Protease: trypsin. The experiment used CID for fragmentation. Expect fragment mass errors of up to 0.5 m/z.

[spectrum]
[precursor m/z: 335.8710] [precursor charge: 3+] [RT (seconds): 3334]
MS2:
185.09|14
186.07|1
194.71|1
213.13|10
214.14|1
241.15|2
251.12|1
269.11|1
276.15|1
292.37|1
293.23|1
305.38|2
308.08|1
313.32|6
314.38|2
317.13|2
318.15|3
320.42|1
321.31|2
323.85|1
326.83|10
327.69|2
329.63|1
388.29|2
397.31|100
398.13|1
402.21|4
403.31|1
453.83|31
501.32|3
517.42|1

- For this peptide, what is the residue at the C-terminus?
  Lysine [K].

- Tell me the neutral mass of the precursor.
  Result 1004.591 Da; calc: (m/z − 1.00728) × 3.

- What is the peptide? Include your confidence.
  VLFEELKK, probability 99%

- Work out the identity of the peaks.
  a2	185.09
b2	213.13
y6++	397.31
y7++	453.83

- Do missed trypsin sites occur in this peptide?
  Cleavage was missed after K7, for a total of 1.